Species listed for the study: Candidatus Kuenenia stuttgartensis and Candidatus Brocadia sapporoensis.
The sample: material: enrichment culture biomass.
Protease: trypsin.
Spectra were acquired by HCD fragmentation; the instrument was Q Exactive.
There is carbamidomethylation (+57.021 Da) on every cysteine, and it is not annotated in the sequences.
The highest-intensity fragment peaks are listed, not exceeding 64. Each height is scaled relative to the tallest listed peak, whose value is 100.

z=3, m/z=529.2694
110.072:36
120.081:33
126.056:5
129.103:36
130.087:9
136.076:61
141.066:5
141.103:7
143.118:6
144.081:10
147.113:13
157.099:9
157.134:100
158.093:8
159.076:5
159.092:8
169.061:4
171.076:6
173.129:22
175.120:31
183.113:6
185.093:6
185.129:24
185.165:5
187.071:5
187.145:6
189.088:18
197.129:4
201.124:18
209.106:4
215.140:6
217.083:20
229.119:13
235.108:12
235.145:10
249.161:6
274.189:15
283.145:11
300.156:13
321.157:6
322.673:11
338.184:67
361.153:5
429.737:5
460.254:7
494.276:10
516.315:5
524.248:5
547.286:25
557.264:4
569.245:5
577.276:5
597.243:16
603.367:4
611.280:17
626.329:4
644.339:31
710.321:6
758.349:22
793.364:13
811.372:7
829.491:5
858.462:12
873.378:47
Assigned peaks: 175.120: y1, 274.189: y2, 460.254: y4, 547.286: y5, 644.339: y6, 322.673: y6++, 429.737: y8++, 187.071: b2, 158.093: y1-NH3, 626.329: y6-H2O, 169.061: b2-H2O, 597.243: b6-H2O, 811.372: b8-H2O, 159.076: a2, 110.072: immonium H, 136.076: immonium Y
Possible identities:
#1 EGGYAHITLPSGEVR (0.90)
Mods: none
Chemical formula: C69H108N20O23
Precursor mass error: -2.0 ppm
Cleavages seen: 7 of 14
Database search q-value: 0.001